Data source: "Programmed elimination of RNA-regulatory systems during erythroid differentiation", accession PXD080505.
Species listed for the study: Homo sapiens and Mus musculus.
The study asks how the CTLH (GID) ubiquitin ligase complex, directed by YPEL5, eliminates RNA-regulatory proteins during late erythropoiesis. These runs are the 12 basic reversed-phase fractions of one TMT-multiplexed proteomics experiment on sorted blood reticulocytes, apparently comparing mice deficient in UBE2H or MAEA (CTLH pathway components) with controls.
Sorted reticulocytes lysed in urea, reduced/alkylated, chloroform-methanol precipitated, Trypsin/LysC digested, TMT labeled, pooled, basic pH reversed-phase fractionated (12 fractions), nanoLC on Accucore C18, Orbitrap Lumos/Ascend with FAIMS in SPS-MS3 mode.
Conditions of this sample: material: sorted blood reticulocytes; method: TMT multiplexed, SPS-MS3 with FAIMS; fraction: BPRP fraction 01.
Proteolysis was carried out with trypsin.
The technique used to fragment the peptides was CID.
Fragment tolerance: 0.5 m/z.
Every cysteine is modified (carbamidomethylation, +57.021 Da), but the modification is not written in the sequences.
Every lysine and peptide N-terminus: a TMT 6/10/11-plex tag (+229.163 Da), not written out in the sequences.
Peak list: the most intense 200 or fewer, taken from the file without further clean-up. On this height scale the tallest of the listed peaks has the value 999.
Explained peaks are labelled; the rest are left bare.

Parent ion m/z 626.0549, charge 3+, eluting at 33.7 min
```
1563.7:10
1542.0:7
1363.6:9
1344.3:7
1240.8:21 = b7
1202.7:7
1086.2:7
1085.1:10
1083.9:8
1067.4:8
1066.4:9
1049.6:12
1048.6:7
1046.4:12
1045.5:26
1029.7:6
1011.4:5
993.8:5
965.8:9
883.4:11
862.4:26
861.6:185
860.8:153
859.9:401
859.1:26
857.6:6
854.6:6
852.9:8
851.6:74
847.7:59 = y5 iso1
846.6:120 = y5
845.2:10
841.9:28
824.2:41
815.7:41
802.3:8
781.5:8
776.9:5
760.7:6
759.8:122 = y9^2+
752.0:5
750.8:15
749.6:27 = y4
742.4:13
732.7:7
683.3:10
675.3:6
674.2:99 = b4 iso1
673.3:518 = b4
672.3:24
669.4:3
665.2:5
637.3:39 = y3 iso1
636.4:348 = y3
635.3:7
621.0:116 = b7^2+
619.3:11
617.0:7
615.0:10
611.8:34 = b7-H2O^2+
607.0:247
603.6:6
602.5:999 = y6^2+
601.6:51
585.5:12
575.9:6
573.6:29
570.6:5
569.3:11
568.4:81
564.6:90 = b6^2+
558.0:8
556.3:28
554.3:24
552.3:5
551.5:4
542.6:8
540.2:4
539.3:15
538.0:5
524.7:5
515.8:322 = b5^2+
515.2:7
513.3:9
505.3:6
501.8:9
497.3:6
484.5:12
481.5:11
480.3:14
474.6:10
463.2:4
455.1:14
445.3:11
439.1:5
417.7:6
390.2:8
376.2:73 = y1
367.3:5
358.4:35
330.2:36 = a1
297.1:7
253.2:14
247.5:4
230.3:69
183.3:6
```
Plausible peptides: {"QSLDKPIPYK": "99%"}
Modified residues: only the fixed ones | Molecular formula: C79[13C]12H149N16[15N]3O22 | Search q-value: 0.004 | From protein: E3 ubiquitin-protein ligase RNF213 (Rnf213, E9Q555) | Observed mass: 1875.143 Da | Stretches of unproven order: S2-D4, P8-Y9